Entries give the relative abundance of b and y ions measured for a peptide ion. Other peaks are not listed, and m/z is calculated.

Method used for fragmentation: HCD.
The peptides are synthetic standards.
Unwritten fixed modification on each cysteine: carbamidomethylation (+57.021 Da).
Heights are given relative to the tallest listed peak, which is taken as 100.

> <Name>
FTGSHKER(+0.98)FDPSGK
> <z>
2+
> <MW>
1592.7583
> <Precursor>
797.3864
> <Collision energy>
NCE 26
Ion m/z	Abundance	label
204.134	2	y2
388.219	100	y4
503.246	4	y5
530.236	5	b5
601.302	2	y10^2+
650.314	10	y6
658.331	7	b6
673.328	9	y12^2+
723.852	2	y13^2+
724.334	5	b13^2+
787.373	2	b7
807.400	2	y7
936.442	4	y8
944.458	2	b8
1064.537	2	y9
1091.527	2	b9
1206.554	44	b10

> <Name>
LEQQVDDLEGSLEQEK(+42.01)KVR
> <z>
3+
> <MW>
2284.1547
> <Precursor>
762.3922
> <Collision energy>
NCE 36
Ion m/z	Abundance	label
175.119	62	y1
243.134	80	b2
274.187	36	y2
286.698	4	y4^2+
371.193	32	b3
402.282	40	y3
479.769	8	y7^2+
499.251	12	b4
536.311	11	y8^2+
572.388	51	y4
579.828	13	y9^2+
598.320	1	b5
608.338	42	y10^2+
672.859	21	y11^2+
701.430	44	y5
713.346	1	b6
729.402	15	y12^2+
786.915	13	y13^2+
828.373	3	b7
829.489	72	y6
844.429	18	y14^2+
893.963	10	y15^2+
957.992	3	y16^2+
958.532	81	y7
1071.616	39	y8
1158.648	28	y9
1215.669	100	y10
1344.712	46	y11
1457.796	11	y12
1572.823	6	y13
1687.850	10	y14
1786.918	1	y15

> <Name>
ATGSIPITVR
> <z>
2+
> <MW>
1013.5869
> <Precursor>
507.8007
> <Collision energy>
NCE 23
Ion m/z	Abundance	label
173.092	15	b2
293.190	4	y5^2+
317.146	8	b4
375.235	2	y3
421.758	1	y8^2+
430.230	16	b5
472.282	3	y9^2+
488.319	1	y4
585.372	100	y5
698.456	9	y6
785.488	5	y7
842.509	36	y8

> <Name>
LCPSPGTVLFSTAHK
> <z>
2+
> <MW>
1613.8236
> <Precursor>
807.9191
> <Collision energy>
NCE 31
Ion m/z	Abundance	label
147.113	10	y1
274.122	61	b2
284.172	7	y2
456.257	2	y4
458.207	2	b4
530.793	2	y10^2+
543.289	16	y5
579.319	100	y11^2+
622.835	18	y12^2+
671.362	46	y13^2+
690.357	22	y6
751.377	12	y14^2+
803.441	27	y7
902.509	18	y8
1003.557	8	y9
1060.579	14	y10
1157.631	62	y11
1244.663	15	y12
1341.716	82	y13

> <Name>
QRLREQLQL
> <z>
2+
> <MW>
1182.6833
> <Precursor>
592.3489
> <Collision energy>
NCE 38
Ion m/z	Abundance	label
132.102	18	y1
260.160	27	y2
277.680	16	b4^2+
285.167	19	b2
342.201	51	b5^2+
406.230	40	b6^2+
462.772	33	b7^2+
526.802	100	b8^2+
528.320	12	y8^2+
554.352	13	b4
683.395	24	b5
786.447	21	y6
899.531	52	y7

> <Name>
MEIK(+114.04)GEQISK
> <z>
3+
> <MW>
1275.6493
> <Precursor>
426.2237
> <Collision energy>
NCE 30
Ion m/z	Abundance	label
147.113	29	y1
234.145	70	y2
261.090	70	b2
347.229	28	y3
374.174	6	b3
452.248	22	y7^2+
475.287	18	y4
508.790	23	y8^2+
604.330	9	y5
661.352	100	y6
903.489	20	y7

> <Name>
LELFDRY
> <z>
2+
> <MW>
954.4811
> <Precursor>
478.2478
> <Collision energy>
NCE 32
Ion m/z	Abundance	label
182.081	2	y1
243.134	37	b2
338.182	20	y2
356.218	1	b3
453.209	12	y3
600.278	43	y4
713.362	100	y5
842.404	35	y6

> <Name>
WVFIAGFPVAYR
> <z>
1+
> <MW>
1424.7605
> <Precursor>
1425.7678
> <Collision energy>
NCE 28
Ion m/z	Abundance	label
175.119	100	y1
286.155	33	b2
338.182	23	y2
409.219	23	y3
433.223	39	b3
605.341	85	y5
674.366	62	b6
809.430	35	y7
821.434	67	b7

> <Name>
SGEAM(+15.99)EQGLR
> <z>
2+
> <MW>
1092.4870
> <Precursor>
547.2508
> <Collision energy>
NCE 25
Ion m/z	Abundance	label
145.061	28	b2
175.119	40	y1
274.103	67	b3
288.203	13	y2
345.140	40	b4
345.224	83	y3
375.184	10	y6^2+
410.703	38	y7^2+
473.283	58	y4
475.224	27	y8^2+
492.176	23	b5
503.735	23	y9^2+
602.326	85	y5
621.218	12	b6
749.277	13	b7
749.361	100	y6
820.398	93	y7
919.383	10	b9
949.441	8	y8